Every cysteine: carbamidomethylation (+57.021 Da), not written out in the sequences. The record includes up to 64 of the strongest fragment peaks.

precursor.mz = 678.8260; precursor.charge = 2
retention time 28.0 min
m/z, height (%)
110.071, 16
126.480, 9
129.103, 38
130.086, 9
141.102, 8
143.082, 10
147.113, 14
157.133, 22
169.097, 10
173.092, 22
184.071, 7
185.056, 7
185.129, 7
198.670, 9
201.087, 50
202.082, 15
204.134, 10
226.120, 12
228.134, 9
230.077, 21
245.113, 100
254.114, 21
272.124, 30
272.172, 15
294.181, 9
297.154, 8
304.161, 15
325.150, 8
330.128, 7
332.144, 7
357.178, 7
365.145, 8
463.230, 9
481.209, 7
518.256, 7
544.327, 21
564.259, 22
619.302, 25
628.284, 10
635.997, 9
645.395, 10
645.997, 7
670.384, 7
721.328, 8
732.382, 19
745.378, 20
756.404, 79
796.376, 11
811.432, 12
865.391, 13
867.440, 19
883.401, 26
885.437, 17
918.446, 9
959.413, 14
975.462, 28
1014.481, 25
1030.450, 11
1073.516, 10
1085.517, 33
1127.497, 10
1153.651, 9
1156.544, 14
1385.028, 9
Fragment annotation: 110.071 (imm. H), 129.103 (y1-H2O+), 130.086 (y1-NH3+), 147.113 (y1+), 173.092 (a2+), 201.087 (b2+), 254.114 (b3-H2O+), 272.124 (b3+), 294.181 (y2+), 325.150 (b4-H2O+), 330.128 (int(AEE)), 463.230 (int(PDHL)), 544.327 (y4+), 756.404 (y6+), 867.440 (y7-H2O+), 885.437 (y7+), 1014.481 (y8+), 1085.517 (y9+), 1156.544 (y10+)
Candidate: EAAAEEPDHLFK
Certainty: almost certain
PTMs: none
Molecular formula: C60H89N15O21
Calculated monoisotopic mass: 1355.6357 Da
Precursor error: +1.3 ppm
Matched intensity: 41%
Bonds covered: 8 of 11
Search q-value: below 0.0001
Protein's organism: Sordaria macrospora

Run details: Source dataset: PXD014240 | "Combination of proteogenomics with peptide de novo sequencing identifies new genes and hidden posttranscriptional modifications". Organism(s): Sordaria macrospora. Conditions of this sample: strain: R19027 (wild type); genotype: wild type; genome: PRJNA391581; material: mycelium; time: 7 days; medium: BMM liquid medium; method: trypsin digestion, pH 8. Enzyme used for proteolysis: trypsin.